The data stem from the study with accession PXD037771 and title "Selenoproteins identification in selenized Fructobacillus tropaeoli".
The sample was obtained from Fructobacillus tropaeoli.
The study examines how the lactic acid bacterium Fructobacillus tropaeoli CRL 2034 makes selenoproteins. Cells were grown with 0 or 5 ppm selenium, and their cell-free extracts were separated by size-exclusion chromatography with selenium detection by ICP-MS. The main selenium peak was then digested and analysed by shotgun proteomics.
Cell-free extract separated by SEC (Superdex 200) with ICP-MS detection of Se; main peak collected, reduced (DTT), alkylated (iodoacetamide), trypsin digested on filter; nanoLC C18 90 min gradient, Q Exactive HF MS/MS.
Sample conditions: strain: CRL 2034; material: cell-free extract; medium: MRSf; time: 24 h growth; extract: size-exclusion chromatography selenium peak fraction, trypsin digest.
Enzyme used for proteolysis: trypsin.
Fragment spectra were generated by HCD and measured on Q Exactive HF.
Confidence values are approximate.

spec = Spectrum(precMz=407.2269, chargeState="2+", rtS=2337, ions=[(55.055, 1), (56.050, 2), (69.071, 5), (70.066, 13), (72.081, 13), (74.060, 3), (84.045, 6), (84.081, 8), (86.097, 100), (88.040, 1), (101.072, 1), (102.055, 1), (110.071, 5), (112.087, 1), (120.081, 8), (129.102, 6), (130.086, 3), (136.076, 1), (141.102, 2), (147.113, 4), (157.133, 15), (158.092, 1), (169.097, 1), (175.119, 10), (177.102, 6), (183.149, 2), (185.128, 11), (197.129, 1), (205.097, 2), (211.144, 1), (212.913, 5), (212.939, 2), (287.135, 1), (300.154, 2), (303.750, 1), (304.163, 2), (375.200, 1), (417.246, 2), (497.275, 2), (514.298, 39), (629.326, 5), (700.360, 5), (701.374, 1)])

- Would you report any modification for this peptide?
  Modifications to report: none.

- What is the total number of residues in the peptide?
  7 residues.

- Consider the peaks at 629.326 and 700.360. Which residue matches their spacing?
  With a residue mass of 71.037, alanine (A) matches the gap of 71.034.

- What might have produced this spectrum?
  IADPIER - very high, 99%

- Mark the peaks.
  70.066  imm P
84.045  imm E-H2O
86.097  imm L/I
88.040  imm D
102.055  imm E
112.087  imm R-NH3
157.133  a2
158.092  y1-NH3
175.119  y1
183.149  PI-CO internal
185.128  b2
211.144  PI internal
287.135  y2-NH3
300.154  b3
304.163  y2
417.246  y3
497.275  y4-NH3
514.298  y4
629.326  y5
700.360  y6

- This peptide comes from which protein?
  16S rRNA (cytosine(967)-C(5))-methyltransferase (FTRO_0012820, A0A3F3GX29), residues 140 to 146.